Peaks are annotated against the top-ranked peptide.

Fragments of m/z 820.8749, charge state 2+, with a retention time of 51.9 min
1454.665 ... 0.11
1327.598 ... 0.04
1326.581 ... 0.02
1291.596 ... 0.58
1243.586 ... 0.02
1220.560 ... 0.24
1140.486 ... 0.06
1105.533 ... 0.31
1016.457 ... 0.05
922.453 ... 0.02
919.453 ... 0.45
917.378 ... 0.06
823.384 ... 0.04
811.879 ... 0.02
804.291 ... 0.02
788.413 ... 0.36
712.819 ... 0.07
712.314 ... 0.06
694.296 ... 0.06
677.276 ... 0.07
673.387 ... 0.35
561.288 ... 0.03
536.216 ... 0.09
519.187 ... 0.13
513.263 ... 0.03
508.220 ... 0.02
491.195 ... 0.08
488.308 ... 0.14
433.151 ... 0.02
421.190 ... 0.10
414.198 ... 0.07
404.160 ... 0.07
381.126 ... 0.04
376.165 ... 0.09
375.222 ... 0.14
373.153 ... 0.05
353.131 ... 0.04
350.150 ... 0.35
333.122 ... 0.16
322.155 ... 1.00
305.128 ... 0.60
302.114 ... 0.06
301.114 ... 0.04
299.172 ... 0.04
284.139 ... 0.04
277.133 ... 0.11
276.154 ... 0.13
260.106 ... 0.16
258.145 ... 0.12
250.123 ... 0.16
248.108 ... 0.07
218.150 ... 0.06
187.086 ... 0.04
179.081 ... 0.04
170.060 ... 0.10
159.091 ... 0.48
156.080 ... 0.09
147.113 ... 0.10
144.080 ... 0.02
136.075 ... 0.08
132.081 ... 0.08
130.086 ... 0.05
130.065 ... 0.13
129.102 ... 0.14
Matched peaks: 129.102 y1-H2O+; 130.086 y1-NH3+; 136.075 imm(Y); 147.113 y1+; 159.091 imm(W); 258.145 y2-H2O+; 276.154 y2+; 299.172 internal GQL; 301.114 internal DGQ; 302.114 internal DW; 322.155 a2+; 350.150 b2+; 373.153 internal ADW; 375.222 y3+; 414.198 internal DGQL; 421.190 b3+; 433.151 internal DWM; 488.308 y4+; 508.220 a4+; 536.216 b4+; 673.387 y6+; 788.413 y7+; 919.453 y8+; 1105.533 y9+; 1220.560 y10+; 1291.596 y11+; 1454.665 y12+
Possible sequences: {"WYADWMDGQLVEK": "99%"}
Elemental formula: C76H105N17O22S
Calculated monoisotopic mass: 1639.7341 Da
Share of listed intensity explained: 65%
Bond coverage: 11 of 12
From protein: Multiple inositol polyphosphate phosphatase 1 (MINPP1, Q9UNW1)
Location: 137-149
Measured neutral mass: 1639.735 Da
Order taken from the database: G8-Q9

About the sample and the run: The analysed material came from Homo sapiens. Frag. method: HCD.